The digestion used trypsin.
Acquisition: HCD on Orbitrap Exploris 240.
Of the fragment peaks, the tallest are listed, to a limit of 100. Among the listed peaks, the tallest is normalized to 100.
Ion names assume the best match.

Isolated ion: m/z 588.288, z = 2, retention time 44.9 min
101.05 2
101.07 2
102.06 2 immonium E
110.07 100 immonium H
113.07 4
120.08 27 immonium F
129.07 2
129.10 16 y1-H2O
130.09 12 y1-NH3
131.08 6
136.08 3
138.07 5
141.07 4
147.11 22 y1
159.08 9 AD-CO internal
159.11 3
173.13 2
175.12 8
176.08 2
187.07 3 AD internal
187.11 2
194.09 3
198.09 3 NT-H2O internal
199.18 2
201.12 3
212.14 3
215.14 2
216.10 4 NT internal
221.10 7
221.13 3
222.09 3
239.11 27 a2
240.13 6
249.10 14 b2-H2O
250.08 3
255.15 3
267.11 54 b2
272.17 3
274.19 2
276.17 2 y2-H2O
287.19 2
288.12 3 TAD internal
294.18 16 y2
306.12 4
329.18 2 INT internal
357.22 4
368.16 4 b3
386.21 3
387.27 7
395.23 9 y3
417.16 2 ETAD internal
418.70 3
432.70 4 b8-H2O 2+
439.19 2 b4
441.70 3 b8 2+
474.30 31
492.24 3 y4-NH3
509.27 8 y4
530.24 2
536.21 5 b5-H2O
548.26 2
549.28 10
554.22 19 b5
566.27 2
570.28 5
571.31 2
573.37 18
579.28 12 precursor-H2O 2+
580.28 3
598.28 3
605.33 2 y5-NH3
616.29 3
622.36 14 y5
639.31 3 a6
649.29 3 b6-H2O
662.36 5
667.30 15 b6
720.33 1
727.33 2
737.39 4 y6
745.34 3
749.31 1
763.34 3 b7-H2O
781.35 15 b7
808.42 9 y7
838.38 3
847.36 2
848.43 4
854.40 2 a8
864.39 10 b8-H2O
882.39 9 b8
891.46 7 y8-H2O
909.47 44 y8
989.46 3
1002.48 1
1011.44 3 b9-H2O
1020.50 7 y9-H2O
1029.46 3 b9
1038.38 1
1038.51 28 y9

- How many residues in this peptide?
  The peptide is 10 residues long.

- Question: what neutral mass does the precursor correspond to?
  It is 1174.561 Da, since (m/z − 1.00728) × 2 gives that value.

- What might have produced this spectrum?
  HETADINTFK
Confidence: 99%

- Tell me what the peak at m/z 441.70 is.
  The peak at m/z 441.70 belongs to b8 2+, i.e. the first 8 residues (HETADINT), charge 2+.

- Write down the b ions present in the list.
  b2, b3, b4, b5, b6, b7, b8 and b9.